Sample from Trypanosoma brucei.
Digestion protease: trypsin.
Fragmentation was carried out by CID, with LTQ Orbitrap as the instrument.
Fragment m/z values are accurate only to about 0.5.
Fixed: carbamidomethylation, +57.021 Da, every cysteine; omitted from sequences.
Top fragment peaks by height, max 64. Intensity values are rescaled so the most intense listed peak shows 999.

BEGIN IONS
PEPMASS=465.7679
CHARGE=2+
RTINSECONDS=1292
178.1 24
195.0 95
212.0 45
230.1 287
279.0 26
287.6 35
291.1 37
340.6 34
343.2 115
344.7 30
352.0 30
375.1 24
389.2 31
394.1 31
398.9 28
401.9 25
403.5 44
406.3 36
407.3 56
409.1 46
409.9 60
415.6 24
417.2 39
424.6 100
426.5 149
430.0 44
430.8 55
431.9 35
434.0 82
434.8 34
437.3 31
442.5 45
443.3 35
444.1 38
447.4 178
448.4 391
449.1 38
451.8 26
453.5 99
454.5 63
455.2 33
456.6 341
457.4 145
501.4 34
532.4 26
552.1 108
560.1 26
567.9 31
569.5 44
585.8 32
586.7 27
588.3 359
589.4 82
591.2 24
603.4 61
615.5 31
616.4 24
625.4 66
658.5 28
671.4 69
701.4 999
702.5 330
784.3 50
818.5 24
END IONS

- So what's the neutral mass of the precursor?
  Multiplying (m/z − 1.00728) by 2 gives a neutral mass of 929.521 Da.

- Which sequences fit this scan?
  TQLAQLEK
Est. probability: 90%

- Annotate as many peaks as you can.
  212.0 -> b2-H2O, 230.1 -> b2, 343.2 -> b3, 389.2 -> y3, 456.6 -> prec-H2O^2+, 588.3 -> y5, 589.4 -> y5 M+1, 701.4 -> y6, 702.5 -> y6 M+1, 784.3 -> b7

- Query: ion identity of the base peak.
  m/z 701.4: y6, the last 6 residues (LAQLEK), charge 1+.

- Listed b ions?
  b2, b3 and b7.